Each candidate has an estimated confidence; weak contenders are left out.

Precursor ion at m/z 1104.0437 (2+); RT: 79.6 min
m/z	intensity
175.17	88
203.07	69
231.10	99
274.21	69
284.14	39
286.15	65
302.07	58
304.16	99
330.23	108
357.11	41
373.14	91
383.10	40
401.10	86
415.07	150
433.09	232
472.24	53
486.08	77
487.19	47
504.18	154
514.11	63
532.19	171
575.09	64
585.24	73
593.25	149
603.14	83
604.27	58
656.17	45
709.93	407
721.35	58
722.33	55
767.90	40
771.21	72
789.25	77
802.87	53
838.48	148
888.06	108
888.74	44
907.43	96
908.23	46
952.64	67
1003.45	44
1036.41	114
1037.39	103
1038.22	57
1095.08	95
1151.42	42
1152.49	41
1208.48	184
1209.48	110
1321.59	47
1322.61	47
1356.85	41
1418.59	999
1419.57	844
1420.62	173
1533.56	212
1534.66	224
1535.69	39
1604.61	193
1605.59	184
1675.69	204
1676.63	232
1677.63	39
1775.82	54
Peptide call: MATEVAADPLGDEWKGYVVR
Chance of being right: 99%
Calculated monoisotopic mass: 2206.0729 Da | Error: -0.0 ppm | Intensity explained: 81% | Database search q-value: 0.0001 | Organism: Xenopus laevis | Measured neutral mass: 2206.073 Da
Fragment ions: 1418.59 (y12); 1419.57 (y12 isotope); 709.93 (y12++); 433.09 (b4); 1676.63 (y15 isotope); 1534.66 (y13 isotope); 1533.56 (y13); 1675.69 (y15); 1604.61 (y14); 1208.48 (y10); 1605.59 (y14 isotope); 532.19 (b5); 504.18 (a5); 415.07 (b4-H2O); 593.25 (y5); 838.48 (y15++); 1036.41 (y8); 1209.48 (y10 isotope); 888.06 (y16++); 304.16 (b3); 907.43 (y7); 1095.08 (p-H2O++); 373.14 (y3); 175.17 (y1 or a2); 603.14 (b6); 789.25 (b8); 585.24 (b6-H2O); 771.21 (b8-H2O); 203.07 (b2); 274.21 (y2); 952.64 (y17++); 286.15 (b3-H2O); 514.11 (b5-H2O); 721.35 (y6); 802.87 (y14++); 1322.61 (y11 isotope); 1321.59 (y11); 908.23 (y7 isotope); 656.17 (b7-H2O); 1151.42 (y9)

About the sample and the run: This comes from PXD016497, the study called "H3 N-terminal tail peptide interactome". Sample from Xenopus laevis. Sample details: material: egg extract; extract: biotinylated H3.3 N-terminal tail peptide pull-down, streptavidin beads. Proteins were proteolysed with trypsin. Precursors were fragmented using HCD; instrument: Orbitrap Fusion. Fragments were measured at unit resolution, so match them within 0.5 m/z.